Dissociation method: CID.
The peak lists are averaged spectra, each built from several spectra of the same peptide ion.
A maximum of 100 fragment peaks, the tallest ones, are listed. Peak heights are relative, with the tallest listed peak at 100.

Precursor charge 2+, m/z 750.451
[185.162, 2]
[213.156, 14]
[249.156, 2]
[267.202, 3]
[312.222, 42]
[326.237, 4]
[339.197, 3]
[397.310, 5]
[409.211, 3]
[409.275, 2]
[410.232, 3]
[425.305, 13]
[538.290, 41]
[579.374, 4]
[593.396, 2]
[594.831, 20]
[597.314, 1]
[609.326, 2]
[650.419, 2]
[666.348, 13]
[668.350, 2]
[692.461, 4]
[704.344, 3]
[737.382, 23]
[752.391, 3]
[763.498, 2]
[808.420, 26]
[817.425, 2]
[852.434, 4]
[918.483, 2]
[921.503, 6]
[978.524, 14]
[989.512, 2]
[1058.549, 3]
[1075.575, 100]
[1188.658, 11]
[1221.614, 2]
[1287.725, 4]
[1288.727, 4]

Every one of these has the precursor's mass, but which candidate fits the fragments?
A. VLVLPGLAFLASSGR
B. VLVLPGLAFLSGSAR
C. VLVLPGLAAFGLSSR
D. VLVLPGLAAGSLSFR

The answer is D. In terms of matched b and y ions, the counts are 15 for A, 15 for B, 16 for C and 18 for D.

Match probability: 99%
Peak identities:
185.162 a2
213.156 b2
312.222 b3
326.237 LVL internal
339.197 PGLA internal
397.310 a4
409.211 y3
410.232 PGLAA internal
425.305 b4
538.290 y11^2
579.374 b6
594.831 y12^2
609.326 y5
666.348 y6
692.461 b7
737.382 y7
763.498 b8
808.420 y8
921.503 y9
978.524 y10
1058.549 y11-NH3
1075.575 y11
1188.658 y12
1287.725 y13
1288.727 y13 M+1